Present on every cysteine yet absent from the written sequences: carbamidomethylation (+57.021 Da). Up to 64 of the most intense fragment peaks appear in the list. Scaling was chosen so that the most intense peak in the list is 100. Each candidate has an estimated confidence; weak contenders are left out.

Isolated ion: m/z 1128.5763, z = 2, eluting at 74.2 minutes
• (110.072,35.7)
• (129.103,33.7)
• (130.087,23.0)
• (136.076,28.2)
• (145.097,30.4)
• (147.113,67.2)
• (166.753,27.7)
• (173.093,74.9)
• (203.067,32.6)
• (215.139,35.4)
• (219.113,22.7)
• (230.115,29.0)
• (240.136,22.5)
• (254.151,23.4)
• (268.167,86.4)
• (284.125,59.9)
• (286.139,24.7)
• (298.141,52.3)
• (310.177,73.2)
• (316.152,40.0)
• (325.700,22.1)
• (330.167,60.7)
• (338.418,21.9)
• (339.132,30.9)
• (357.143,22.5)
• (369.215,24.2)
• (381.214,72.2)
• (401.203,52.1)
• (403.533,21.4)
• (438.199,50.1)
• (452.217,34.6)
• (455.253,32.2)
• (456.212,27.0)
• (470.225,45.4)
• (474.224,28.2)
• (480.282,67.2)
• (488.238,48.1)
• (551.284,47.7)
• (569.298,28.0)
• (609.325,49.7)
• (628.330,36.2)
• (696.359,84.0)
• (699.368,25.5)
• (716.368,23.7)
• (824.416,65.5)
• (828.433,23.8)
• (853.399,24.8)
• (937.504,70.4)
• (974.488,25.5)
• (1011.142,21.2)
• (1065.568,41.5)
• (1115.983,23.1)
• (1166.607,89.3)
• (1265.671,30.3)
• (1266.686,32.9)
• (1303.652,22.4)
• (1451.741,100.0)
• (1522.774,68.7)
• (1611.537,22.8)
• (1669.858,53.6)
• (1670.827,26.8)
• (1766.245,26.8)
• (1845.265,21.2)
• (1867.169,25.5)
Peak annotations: 147.113 (y1 +K), 310.177 (y2 +Y), 381.214 (y3 +A), 480.282 (y4 +V), 609.325 (y5 +E), 696.359 (y6 +S), 824.416 (y7 +Q), 937.504 (y8 +L), 1065.568 (y9 +Q), 1166.607 (y10 +T), 1265.671 (y11 +V), 1451.741 (y13 +GE), 1522.774 (y14 +A), 1669.858 (y15 +F), 173.093 (b2 +AT), 401.203 (b4 +ID), 488.238 (b5 +S), 129.103 (y1-H2O), 130.087 (y1-NH3), 268.167 (b3-H2O), 470.225 (b5-H2O), 569.298 (b6-H2O), 716.368 (b7-H2O), 145.097 (a2), 203.067 (internal DS), 215.139 (internal TI), 219.113 (internal FA), 230.115 (internal TQ), 286.139 (internal GEV), 298.141 (internal IDS-H2O), 316.152 (internal IDS), 330.167 (internal TID), 136.076 (Imm-Y)
Proposed sequence: ATIDSVFAGEVTQLQSEVAYK
How sure: very high
Mods: none; Formula: C100H158N24O35; Calculated monoisotopic mass: 2255.1321 Da; Precursor error: +2.6 ppm; Explained intensity: 66%; Species: Homo sapiens; Measured neutral mass: 2255.138 Da; Residues whose order the peaks leave open: A1-T2, I3-D4, G9-E10

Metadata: The sample comes from Homo sapiens. Experimental condition: clinical group: histologically normal; time: adult; material: heart; extract: basic reversed-phase peptide fractionation; method: basic reversed-phase fractionation, LTQ Orbitrap Velos; fraction: 26. Fragmentation used: HCD.